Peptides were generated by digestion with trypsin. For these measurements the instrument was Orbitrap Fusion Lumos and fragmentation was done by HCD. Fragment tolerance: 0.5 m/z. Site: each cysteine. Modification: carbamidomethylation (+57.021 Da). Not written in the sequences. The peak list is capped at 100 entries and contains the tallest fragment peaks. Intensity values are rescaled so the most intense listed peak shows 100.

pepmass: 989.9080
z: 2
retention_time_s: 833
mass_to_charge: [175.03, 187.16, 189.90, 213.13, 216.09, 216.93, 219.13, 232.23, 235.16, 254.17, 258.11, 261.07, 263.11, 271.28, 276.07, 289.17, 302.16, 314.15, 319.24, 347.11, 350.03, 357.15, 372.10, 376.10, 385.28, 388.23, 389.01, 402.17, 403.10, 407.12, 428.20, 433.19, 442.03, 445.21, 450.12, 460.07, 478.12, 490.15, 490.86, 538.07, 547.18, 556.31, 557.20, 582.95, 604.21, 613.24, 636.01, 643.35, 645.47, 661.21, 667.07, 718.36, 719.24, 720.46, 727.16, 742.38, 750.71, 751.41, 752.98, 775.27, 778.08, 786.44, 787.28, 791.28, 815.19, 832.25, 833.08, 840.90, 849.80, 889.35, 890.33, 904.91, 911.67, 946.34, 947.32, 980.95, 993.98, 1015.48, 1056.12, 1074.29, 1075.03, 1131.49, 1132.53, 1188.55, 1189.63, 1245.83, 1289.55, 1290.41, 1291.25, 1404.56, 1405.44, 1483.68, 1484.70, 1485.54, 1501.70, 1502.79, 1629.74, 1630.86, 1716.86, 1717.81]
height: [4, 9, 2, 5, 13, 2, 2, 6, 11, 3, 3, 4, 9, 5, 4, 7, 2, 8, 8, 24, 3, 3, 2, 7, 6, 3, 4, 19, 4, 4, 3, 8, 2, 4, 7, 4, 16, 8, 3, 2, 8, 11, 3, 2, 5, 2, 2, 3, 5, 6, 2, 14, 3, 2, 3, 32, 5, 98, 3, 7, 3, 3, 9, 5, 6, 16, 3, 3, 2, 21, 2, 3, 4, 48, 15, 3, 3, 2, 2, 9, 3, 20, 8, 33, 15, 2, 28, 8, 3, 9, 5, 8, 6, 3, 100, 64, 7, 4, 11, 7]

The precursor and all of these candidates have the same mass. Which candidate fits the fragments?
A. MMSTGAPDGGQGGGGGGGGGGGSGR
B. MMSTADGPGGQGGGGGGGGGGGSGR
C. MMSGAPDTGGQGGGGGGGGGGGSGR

Option C. Number of matched b and y ions: 26 for A, 27 for B and 34 for C.

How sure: almost certain
Peak identities:
mz,ion
1501.70,y(20)
751.41,y(20)²⁺
1502.79,y(20) M+1
946.34,y(14)
1188.55,y(17)
742.38,y(20)-H2O²⁺
1289.55,y(18)
889.35,y(13)
1131.49,y(16)
478.12,b(5)
832.25,y(12)
1189.63,y(17) M+1
947.32,y(14) M+1
718.36,y(10)
235.16,a(2)
1716.86,y(23)
1404.56,y(19)
263.11,b(2)
787.28,y(21)²⁺
1074.29,y(15)
433.19,y(5)
1483.68,y(20)-H2O
490.15,y(6)
1290.41,y(18) M+1
319.24,y(3)
1132.53,y(16) M+1
450.12,a(5)
1629.74,y(22)
1717.81,y(23) M+1
376.10,y(4)
775.27,y(11)
661.21,y(9)
232.23,y(2)
1405.44,y(19) M+1
791.28,b(8)
604.21,y(8)
645.47,y(18)²⁺
175.03,y(1)
389.01,b(4)-H2O
445.21,y(13)²⁺
1630.86,y(22) M+1
460.07,b(5)-H2O
407.12,b(4)
350.03,b(3)
833.08,y(12) M+1
719.24,y(10) M+1
980.95,prec-H2O²⁺
643.35,y(9)-H2O
890.33,y(13) M+1
302.16,y(3)-NH3
1015.48,b(11)-H2O